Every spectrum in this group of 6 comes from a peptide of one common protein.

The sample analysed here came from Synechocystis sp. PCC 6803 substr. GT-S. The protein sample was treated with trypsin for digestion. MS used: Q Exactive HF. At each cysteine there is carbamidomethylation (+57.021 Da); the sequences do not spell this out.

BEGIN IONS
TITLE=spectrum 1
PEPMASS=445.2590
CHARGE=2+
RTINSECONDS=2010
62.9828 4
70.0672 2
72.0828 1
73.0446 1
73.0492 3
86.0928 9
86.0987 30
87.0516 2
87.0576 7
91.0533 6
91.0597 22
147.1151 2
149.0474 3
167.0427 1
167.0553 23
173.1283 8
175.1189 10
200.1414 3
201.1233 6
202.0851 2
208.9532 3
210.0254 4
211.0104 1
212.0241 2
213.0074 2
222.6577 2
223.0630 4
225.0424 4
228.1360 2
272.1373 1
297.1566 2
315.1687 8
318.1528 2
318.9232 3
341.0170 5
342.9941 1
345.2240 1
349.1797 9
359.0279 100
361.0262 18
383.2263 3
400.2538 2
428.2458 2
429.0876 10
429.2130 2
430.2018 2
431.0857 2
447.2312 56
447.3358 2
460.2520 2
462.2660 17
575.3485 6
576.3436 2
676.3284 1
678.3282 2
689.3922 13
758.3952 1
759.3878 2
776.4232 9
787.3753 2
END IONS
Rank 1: LSNLISSR (very strong)
Ion assignments: L/I immonium 86.0987; a2 173.1283; y1 175.1189; b2 201.1233; b3-18 297.1566; b3 315.1687; y3 349.1797; a4 400.2538; b4 428.2458; y4 462.2660; y5 575.3485; y6 689.3922; y7-17 759.3878; y7 776.4232

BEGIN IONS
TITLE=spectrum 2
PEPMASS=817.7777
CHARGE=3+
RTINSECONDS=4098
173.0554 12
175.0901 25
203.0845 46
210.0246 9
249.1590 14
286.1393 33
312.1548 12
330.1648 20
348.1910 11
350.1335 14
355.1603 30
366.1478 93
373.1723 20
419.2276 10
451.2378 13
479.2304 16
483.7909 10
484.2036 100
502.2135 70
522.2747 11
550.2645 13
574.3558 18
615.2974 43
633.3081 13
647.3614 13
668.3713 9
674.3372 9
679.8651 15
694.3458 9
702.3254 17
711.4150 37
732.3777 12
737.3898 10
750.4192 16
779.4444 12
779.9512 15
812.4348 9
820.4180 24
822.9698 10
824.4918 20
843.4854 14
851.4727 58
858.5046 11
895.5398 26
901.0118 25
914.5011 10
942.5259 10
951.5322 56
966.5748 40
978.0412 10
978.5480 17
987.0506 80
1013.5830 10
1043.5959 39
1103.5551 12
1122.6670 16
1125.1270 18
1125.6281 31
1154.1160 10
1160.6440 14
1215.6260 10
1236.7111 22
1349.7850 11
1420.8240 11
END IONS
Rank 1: MAYLATVGSHAINGVAALHSQLVK (very strong)
Ion assignments: a2 175.0901; b2 203.0845; AYL internal 348.1910; b3 366.1478; AYLA internal 419.2276; a4 451.2378; b4 479.2304; y9^2 483.7909; a5 522.2747; b5 550.2645; y5 574.3558; b6-18 633.3081; y6 711.4150; b7-18 732.3777; y22^3 750.4192; y15^2 779.4444; y15^2+i 779.9512; y16^2 822.9698; y7 824.4918; y17^2 851.4727; y8 895.5398; y18^2 901.0118; y19-18^2 942.5259; y19^2 951.5322; y9 966.5748; y20-18^2 978.0412; y20-17^2 978.5480; y20^2 987.0506; y21^2 1043.5959; y11 1122.6670; y22^2 1125.1270; y22^2+i 1125.6281; y23^2 1160.6440; b12 1215.6260; y12 1236.7111; y13 1349.7850; y14 1420.8240

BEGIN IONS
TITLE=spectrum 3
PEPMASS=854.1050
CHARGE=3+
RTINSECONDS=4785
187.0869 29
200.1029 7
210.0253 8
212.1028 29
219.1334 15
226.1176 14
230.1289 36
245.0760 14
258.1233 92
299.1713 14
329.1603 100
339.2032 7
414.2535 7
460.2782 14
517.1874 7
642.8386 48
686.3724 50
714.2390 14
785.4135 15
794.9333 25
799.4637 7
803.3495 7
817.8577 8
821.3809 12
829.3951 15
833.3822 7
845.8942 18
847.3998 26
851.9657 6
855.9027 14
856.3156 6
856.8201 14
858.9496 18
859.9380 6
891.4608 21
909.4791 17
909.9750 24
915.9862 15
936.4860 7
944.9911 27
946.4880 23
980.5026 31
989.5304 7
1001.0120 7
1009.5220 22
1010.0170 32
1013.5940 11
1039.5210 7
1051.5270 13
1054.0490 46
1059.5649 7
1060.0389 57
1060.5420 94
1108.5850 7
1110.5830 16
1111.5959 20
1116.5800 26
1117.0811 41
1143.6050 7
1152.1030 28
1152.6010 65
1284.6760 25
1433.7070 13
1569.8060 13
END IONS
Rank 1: AWAITEATFGFTNHTLLPEALEK (very strong)
Ion assignments: a2 230.1289; b2 258.1233; b3 329.1603; y4 460.2782; y6 686.3724; y14^2 785.4135; y7 799.4637; y15^2 858.9496; y16^2 909.4791; y16^2+i 909.9750; y17-17^2 936.4860; y17^2 944.9911; y18-17^2 1001.0120; y18^2 1009.5220; y18^2+i 1010.0170; y9 1013.5940; y19-17^2 1051.5270; y19^2 1060.0389; y19^2+i 1060.5420; y20^2 1116.5800; y20^2+i 1117.0811; y21-17^2 1143.6050; y21^2 1152.1030; y21^2+i 1152.6010; y14 1569.8060

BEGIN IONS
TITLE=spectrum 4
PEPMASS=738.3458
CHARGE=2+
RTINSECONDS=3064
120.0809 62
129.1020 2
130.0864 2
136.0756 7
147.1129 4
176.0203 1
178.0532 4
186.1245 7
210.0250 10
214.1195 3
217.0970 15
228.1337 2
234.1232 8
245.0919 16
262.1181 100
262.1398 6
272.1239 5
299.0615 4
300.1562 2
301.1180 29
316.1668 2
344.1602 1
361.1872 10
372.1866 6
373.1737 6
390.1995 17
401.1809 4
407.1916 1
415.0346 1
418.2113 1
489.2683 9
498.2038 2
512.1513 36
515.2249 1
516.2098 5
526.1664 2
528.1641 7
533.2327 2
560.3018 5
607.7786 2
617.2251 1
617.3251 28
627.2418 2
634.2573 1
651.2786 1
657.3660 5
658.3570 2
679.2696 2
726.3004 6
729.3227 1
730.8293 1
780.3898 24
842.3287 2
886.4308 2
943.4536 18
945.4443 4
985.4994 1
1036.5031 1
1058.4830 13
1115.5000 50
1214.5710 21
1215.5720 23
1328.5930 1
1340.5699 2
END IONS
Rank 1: FNVGDYYGAVQDK (very strong)
Ion assignments: F immonium 120.0809; y1-18 129.1020; y1-17 130.0864; Y immonium 136.0756; y1 147.1129; NV-28 internal 186.1245; NV internal 214.1195; VQ internal 228.1337; a2 234.1232; b2-17 245.0919; b2 262.1181; y2 262.1398; VGD internal 272.1239; y6-18^2 300.1562; b3-17 344.1602; b3 361.1872; y3-18 372.1866; y3-17 373.1737; y3 390.1995; b4-17 401.1809; b4 418.2113; y4 489.2683; b5-18 515.2249; b5-17 516.2098; b5 533.2327; y5 560.3018; y11^2 607.7786; y6 617.3251; b6-17 679.2696; y7 780.3898; b7-17 842.3287; y8 943.4536; y9 1058.4830; y10 1115.5000; y12 1328.5930

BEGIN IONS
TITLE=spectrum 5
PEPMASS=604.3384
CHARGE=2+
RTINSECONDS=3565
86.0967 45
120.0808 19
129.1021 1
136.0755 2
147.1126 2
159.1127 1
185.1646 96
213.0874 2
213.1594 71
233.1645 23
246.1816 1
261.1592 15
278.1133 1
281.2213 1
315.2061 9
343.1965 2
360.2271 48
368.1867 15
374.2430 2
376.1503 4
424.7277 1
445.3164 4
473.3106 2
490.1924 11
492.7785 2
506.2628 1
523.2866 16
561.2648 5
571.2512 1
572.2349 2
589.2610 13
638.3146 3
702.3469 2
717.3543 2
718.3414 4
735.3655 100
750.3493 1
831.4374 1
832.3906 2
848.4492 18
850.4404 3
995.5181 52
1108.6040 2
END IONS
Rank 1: VIFLPDYNVK (very strong)
Ion assignments: L/I immonium 86.0967; F immonium 120.0808; y1-18 129.1021; Y immonium 136.0755; y1 147.1126; a2 185.1646; PD internal 213.0874; b2 213.1594; IF-28 internal 233.1645; y2 246.1816; IF internal 261.1592; YN internal 278.1133; y3-17 343.1965; b3 360.2271; y6^2 368.1867; IFL internal 374.2430; PDY internal 376.1503; y7^2 424.7277; a4 445.3164; b4 473.3106; PDYN internal 490.1924; y4-17 506.2628; y4 523.2866; PDYNV internal 589.2610; y5 638.3146; y6-18 717.3543; y6-17 718.3414; y6 735.3655; b7 848.4492; y8 995.5181; y9 1108.6040

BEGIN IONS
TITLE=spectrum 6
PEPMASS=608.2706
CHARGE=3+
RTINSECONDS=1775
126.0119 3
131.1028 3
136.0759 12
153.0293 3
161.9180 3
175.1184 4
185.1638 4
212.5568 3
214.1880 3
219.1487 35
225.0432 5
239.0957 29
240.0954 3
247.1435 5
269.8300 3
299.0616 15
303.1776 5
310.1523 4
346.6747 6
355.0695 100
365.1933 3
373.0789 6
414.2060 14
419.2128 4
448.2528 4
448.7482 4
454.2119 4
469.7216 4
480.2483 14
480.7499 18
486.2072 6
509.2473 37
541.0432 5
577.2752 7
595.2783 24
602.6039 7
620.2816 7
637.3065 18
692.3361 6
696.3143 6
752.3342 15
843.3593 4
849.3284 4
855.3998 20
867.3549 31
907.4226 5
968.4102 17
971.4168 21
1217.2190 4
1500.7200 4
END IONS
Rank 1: LGGHTEPYTDDQGNYR (very strong)
Ion assignments: Y immonium 136.0759; y1 175.1184; b7^2 346.6747; b4 365.1933; b9-18^2 469.7216; y4 509.2473; b6-18 577.2752; b6 595.2783; prec-17^3 602.6039; y5-17 620.2816; y5 637.3065; b7 692.3361; y6 752.3342; b8 855.3998; y7 867.3549; y8 968.4102

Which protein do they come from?
Glycogen phosphorylase (glgP, P73511).

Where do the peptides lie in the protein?
LGGHTEPYTDDQGNYR (204-219), FNVGDYYGAVQDK (264-276), AWAITEATFGFTNHTLLPEALEK (363-385), MAYLATVGSHAINGVAALHSQLVK (440-463), LSNLISSR (498-505), VIFLPDYNVK (641-650).

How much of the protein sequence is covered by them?
94/849 residues (11%).